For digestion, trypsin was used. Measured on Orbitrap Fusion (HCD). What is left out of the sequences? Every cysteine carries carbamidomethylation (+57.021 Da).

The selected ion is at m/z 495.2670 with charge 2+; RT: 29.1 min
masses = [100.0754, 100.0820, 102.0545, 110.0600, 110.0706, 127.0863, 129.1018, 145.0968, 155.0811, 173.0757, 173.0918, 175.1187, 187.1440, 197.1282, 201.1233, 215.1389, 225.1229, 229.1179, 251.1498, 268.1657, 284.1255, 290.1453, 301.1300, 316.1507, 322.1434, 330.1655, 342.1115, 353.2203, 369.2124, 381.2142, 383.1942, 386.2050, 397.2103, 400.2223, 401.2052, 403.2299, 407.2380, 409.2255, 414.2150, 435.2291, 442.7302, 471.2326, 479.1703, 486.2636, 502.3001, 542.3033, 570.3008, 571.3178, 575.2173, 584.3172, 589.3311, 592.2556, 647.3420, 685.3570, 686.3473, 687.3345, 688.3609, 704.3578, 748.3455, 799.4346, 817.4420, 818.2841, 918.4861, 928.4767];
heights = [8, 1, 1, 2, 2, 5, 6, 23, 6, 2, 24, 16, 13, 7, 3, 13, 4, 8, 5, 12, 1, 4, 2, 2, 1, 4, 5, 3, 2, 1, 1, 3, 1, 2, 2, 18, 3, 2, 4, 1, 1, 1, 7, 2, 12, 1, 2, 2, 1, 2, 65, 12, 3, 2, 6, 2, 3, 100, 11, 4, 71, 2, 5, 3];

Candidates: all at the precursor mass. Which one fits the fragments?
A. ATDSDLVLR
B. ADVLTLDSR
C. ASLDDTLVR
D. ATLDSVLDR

It is D, ATLDSVLDR. Matched ions (b and y): 5 for A, 2 for B, 2 for C and 11 for D.

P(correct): 99%
Identified fragments: 175.1187 -> y1 +R; 290.1453 -> y2 +D; 403.2299 -> y3 +L; 502.3001 -> y4 +V; 589.3311 -> y5 +S; 704.3578 -> y6 +D; 817.4420 -> y7 +L; 409.2255 -> y7^2+; 918.4861 -> y8 +T; 173.0918 -> b2 +AT; 401.2052 -> b4 +LD; 386.2050 -> y3-NH3; 571.3178 -> y5-H2O; 686.3473 -> y6-H2O; 687.3345 -> y6-NH3; 799.4346 -> y7-H2O; 400.2223 -> y7-H2O^2+; 155.0811 -> b2-H2O; 268.1657 -> b3-H2O; 383.1942 -> b4-H2O; 145.0968 -> a2; 486.2636 -> precursor-H2O^2+; 187.1440 -> int(TL-CO); 197.1282 -> int(TL-H2O); 201.1233 -> int(LD-CO); 215.1389 -> int(TL); 229.1179 -> int(LD); 316.1507 -> int(LDS); 330.1655 -> int(TLD)